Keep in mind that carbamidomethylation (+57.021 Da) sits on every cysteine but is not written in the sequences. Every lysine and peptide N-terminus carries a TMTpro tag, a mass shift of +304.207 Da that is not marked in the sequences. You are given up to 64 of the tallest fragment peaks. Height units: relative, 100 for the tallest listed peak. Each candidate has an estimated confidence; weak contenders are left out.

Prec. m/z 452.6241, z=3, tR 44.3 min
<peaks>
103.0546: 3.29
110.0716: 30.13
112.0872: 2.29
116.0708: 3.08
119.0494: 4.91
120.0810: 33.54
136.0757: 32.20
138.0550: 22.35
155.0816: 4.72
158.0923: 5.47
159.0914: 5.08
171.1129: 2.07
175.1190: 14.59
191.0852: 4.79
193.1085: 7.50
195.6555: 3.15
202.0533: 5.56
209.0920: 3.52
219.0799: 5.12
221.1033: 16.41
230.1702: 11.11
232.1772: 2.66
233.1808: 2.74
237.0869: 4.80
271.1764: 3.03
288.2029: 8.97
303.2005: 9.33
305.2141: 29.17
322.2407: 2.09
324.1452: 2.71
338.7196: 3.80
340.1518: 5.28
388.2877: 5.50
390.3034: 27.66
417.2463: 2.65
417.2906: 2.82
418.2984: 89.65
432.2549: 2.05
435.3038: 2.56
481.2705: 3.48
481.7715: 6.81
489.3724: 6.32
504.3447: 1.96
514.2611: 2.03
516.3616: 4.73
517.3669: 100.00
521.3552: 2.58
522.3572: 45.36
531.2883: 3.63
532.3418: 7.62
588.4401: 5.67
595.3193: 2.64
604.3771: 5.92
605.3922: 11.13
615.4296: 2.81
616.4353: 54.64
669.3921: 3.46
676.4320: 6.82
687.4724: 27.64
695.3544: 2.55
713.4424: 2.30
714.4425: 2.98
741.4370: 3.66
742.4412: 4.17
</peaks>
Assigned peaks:
522.3572  y2+
669.3921  y3+
418.2984  b1+
517.3669  b2+
616.4353  b3+
687.4724  b4+
504.3447  y2-H2O+
605.3922  y3-CH4SO+
676.4320  y4-CH4SO+
390.3034  a1+
489.3724  a2+
588.4401  a3+
171.1129  internal-VA
191.0852  internal-AM[Oxidation]-CO
219.0799  internal-AM[Oxidation]
305.2141  whole tag
Likeliest peptide: IVVAM[Oxidation]AK (99%)
Monoisotopic mass: 1354.8503 Da
Share of listed intensity explained: 56%
Cleavages seen: 5 of 6
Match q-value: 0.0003
Taxon: Homo sapiens
Residues the ladder does not order: A6-K7

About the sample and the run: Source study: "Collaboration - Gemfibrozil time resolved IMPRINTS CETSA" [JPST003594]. The sample was prepared from Homo sapiens. The sample: strain: PC3; fraction: 18. The proteins had been digested by trypsin. Mass spectrometer: Q Exactive. Fragmentation method: HCD.